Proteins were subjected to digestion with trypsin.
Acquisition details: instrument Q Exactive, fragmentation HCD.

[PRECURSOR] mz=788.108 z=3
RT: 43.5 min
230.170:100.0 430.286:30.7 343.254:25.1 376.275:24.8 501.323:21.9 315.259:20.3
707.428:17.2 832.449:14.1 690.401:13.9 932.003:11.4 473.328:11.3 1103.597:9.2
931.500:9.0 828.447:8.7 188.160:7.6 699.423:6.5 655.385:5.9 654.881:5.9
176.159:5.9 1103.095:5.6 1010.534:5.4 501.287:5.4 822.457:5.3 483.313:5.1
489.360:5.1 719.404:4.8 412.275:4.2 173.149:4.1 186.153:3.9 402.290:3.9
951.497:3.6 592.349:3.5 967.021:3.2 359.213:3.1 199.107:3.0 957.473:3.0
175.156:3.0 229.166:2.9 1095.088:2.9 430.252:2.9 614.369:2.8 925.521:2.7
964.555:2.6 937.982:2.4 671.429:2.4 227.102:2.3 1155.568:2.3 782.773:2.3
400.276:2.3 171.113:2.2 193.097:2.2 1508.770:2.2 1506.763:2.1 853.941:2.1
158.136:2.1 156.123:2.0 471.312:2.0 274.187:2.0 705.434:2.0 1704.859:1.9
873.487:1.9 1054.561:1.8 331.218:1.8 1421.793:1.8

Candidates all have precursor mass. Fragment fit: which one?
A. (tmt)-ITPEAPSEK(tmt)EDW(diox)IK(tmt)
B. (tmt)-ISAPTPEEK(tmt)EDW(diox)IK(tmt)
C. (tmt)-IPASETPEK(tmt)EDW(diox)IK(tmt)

Choose B, (tmt)-ISAPTPEEK(tmt)EDW(diox)IK(tmt).

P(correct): 0.90
Assignments: 171.11 int(PT-CO), 199.11 int(PT), 227.10 int(PE), 230.17 intact tag, 315.26 a1, 343.25 b1, 376.28 y1, 402.29 a2, 412.28 b2-H2O, 430.29 b2, 473.33 a3, 483.31 b3-H2O, 489.36 y2, 501.32 b3, 654.88 y6(2+), 655.39 y6(2+) isotope, 671.43 a5, 690.40 y3-NH3, 699.42 b5, 707.43 y3, 719.40 y7(2+), 822.46 y4, 828.45 b11(2+), 832.45 y9(2+), 925.52 b7, 931.50 y11(2+), 932.00 y11(2+) isotope, 951.50 y5, 957.47 int(PEEK(tmt)ED), 967.02 y12(2+), 1010.53 y13(2+), 1054.56 b8